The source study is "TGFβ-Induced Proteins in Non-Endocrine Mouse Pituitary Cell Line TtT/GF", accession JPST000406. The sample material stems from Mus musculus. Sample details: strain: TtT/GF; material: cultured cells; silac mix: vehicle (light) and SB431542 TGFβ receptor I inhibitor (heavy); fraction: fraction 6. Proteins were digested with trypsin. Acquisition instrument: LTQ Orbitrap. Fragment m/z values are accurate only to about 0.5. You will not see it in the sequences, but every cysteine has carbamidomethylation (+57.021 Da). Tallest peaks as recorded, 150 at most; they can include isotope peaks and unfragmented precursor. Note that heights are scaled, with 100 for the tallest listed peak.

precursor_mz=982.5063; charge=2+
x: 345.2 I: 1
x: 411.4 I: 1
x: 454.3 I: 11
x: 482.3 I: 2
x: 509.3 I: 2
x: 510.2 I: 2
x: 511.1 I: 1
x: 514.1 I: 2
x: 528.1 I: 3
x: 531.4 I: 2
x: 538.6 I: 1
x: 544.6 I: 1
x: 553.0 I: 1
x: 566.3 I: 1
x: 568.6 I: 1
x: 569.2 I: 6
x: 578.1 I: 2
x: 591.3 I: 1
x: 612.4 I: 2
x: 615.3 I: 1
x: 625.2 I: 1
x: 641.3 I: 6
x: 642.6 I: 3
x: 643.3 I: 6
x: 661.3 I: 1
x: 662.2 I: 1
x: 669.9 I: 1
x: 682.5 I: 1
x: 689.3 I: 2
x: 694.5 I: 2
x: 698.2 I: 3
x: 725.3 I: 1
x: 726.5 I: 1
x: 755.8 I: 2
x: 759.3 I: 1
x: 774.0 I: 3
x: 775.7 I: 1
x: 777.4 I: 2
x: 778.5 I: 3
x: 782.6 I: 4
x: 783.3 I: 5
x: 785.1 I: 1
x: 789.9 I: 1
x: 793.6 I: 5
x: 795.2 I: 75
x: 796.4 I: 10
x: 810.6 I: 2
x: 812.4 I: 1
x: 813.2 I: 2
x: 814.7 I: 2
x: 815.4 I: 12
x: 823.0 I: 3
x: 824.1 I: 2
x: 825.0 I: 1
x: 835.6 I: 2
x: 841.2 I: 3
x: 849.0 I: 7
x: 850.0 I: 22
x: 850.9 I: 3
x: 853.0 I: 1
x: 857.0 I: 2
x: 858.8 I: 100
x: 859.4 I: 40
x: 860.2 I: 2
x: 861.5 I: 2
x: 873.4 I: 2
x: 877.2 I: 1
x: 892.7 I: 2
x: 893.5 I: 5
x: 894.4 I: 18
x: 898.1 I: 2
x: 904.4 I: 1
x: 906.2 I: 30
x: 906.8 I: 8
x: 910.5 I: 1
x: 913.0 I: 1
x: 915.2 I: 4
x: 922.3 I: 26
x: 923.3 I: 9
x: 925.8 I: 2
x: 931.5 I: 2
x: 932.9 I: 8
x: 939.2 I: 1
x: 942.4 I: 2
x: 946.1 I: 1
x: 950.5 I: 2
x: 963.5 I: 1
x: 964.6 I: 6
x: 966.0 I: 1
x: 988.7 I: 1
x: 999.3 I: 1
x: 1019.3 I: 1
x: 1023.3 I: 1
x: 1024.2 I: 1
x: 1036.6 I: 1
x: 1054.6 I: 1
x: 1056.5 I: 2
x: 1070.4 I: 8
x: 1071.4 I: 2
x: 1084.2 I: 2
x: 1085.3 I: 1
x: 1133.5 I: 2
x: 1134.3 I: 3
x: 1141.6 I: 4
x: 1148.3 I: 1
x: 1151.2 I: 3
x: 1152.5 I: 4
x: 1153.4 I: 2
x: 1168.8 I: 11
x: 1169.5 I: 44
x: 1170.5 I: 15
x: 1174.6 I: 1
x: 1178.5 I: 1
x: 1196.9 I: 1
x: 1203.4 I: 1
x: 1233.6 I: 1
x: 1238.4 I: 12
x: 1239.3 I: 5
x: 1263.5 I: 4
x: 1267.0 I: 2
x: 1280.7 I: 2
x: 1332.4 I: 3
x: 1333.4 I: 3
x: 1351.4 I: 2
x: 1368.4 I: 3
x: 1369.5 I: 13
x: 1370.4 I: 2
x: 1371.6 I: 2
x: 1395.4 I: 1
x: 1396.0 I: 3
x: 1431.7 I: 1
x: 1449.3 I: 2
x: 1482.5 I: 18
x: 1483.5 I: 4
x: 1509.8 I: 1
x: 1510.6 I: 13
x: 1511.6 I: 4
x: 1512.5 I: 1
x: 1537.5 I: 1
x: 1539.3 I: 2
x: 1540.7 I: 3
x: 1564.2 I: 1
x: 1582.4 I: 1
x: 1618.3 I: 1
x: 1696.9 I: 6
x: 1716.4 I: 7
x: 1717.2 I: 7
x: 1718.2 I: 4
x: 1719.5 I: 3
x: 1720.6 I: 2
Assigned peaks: [(569.2, "y4"), (698.2, "y5"), (795.2, "y6"), (894.4, "y7"), (1238.4, "y10"), (1369.5, "y11"), (1482.5, "y12"), (858.8, "y14++"), (1070.4, "b9"), (1169.5, "b10"), (1510.6, "b13"), (1696.9, "b14"), (906.2, "b15++"), (850.0, "y14-H2O++"), (1152.5, "b10-NH3"), (1141.6, "a10"), (454.3, "y3 or a4"), (1071.4, "b9 13C"), (1153.4, "b10-NH3 13C"), (1170.5, "b10 13C"), (1239.3, "y10 13C"), (1370.4, "y11 13C"), (1483.5, "y12 13C"), (1511.6, "b13 13C")]
Candidate sequences:
  IK[+6.0201]PHLMSQEVPEDWDK[+6.0201] - 99%
Molecular formula: C75[13C]12H134N22O27S
Calculated mass: 1962.9912 Da
Precursor mass error: +3.5 ppm
Intensity explained: 53%
Bond coverage: 11 of 15
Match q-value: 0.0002
Taxon: Mus musculus